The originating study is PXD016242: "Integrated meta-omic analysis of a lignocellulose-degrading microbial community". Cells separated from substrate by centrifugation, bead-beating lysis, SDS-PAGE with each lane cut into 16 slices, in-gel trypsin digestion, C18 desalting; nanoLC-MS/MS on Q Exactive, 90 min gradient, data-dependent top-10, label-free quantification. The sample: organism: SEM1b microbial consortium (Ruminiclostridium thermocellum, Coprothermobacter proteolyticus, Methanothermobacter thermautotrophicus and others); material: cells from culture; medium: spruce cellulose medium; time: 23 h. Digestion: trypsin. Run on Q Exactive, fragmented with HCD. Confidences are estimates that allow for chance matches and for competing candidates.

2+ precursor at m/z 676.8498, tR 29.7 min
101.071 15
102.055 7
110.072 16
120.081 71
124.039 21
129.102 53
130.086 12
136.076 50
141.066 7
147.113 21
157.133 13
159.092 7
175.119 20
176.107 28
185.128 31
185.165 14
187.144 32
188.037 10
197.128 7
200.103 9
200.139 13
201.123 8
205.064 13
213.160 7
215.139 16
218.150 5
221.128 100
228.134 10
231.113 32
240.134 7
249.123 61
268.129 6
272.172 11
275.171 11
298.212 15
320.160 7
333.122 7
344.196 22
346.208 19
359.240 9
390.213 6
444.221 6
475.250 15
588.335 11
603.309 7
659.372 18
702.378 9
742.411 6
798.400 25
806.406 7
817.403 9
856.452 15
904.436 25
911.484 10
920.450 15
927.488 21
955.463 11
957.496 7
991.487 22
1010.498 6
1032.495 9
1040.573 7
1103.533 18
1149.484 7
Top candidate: FTIANM(ox)AIEAGAK (confident, 99%)
Modifications: oxidation on M6 | Calculated mass: 1351.6806 Da | Precursor error: +3.3 ppm | Intensity explained: 62% | Protein match: 3-isopropylmalate dehydratase large subunit (leuC, L7VPK0) | Taxon: Thermoclostridium stercorarium | Residues whose order the peaks leave open: none
Annotation:
101.071 15 ?
102.055 7 Imm-E
110.072 16 ?
120.081 71 Imm-F
124.039 21 ?
129.102 53 y1-H2O
130.086 12 y1-NH3
136.076 50 ?
141.066 7 ?
147.113 21 y1
157.133 13 IA-CO internal
159.092 7 ?
175.119 20 ?
176.107 28 ?
185.128 31 IA internal
185.165 14 ?
187.144 32 TI-CO internal
188.037 10 ?
197.128 7 TI-H2O internal
200.103 9 AGA internal
200.139 13 y2-H2O
201.123 8 y2-NH3
205.064 13 ?
213.160 7 ?
215.139 16 TI internal
218.150 5 y2
221.128 100 a2
228.134 10 ?
231.113 32 b2-H2O
240.134 7 ?
249.123 61 b2
268.129 6 ?
272.172 11 ?
275.171 11 y3
298.212 15 ?
320.160 7 ?
333.122 7 ANM(ox) internal
344.196 22 b3-H2O
346.208 19 y4
359.240 9 ?
390.213 6 ?
444.221 6 ?
475.250 15 y5
588.335 11 y6
603.309 7 y12^2
659.372 18 y7
702.378 9 ?
742.411 6 y8-CH4SO
798.400 25 ?
806.406 7 y8
817.403 9 ?
856.452 15 y9-CH4SO
904.436 25 ?
911.484 10 ?
920.450 15 y9
927.488 21 y10-CH4SO
955.463 11 ?
957.496 7 ?
991.487 22 y10
1010.498 6 ?
1032.495 9 ?
1040.573 7 y11-CH4SO
1103.533 18 ?
1149.484 7 ?